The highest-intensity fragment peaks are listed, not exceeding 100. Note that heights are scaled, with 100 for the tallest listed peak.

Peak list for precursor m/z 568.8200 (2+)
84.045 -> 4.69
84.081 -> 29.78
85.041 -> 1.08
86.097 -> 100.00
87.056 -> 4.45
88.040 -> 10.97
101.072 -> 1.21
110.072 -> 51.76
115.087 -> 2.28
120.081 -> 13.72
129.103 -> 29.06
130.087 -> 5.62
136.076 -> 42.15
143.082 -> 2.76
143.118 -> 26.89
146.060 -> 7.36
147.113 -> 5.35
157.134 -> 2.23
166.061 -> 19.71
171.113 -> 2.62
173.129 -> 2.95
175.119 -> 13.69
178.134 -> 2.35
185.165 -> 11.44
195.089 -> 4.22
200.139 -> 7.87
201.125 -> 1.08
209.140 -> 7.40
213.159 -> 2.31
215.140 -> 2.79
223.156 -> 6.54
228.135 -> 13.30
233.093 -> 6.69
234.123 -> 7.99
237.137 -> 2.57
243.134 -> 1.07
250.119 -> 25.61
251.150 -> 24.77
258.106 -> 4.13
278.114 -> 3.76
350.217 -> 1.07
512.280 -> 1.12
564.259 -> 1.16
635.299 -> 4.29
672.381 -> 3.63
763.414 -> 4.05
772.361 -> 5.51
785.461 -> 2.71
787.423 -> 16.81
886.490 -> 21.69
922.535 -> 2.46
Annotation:
175.12	y1 +R
787.42	y7
886.49	y8 +V
512.28	y9²⁺ +H
251.15	b2 +IH
350.22	b3 +V
223.16	a2
143.12	internal IG-CO
171.11	internal IG
209.14	internal HV-CO
237.14	internal HV
86.10	immonium L/I
87.06	immonium N
110.07	immonium H
Sequence: IHVNAWAIGR
Match confidence: fairly confident, 90%
Modifications: none
Molecular formula: C52H81N17O12
Error: +0.3 ppm
Share of listed intensity explained: 48%
Backbone bonds with an ion: 4 of 9
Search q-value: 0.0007
Measured neutral mass: 1135.625 Da

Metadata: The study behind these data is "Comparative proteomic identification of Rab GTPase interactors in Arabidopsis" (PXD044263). Species of origin: Arabidopsis thaliana. Recorded for this sample: strain: Col-0; material: roots; treatment: naphthyl acetic acid; dose: 5 µM; time: 3 days after treatment (17 days growth); medium: 0.3x Murashige and Skoog, 1% sucrose, liquid; extract: anti-GFP co-immunoprecipitation of crosslinked microsomes. Protein cleavage by trypsin. Source instrument: Q Exactive.